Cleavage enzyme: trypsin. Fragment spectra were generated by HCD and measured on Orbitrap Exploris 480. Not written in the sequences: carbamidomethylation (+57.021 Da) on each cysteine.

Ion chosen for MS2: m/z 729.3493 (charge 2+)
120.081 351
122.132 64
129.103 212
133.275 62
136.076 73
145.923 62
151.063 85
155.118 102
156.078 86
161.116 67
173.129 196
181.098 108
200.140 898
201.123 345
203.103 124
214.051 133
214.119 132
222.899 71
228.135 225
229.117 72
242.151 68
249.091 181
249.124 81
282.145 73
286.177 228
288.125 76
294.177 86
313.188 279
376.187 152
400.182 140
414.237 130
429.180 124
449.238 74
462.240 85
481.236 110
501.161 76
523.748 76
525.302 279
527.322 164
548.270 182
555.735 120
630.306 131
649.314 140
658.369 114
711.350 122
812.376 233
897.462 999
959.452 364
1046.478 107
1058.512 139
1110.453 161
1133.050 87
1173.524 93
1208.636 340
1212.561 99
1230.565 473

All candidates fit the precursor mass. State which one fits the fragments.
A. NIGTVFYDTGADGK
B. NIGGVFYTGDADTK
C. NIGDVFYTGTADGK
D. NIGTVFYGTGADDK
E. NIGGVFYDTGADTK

Answer: C, NIGDVFYTGTADGK.

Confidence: 99%
Ions assigned: 548.27 = y6 | 649.31 = y7 | 812.38 = y8 | 959.45 = y9 | 1058.51 = y10 | 1173.52 = y11 | 1230.57 = y12 | 228.14 = b2 | 400.18 = b4 | 129.10 = y1-H2O | 1212.56 = y12-H2O | 481.24 = b5-H2O | 200.14 = a2 | 120.08 = imm(F) | 136.08 = imm(Y)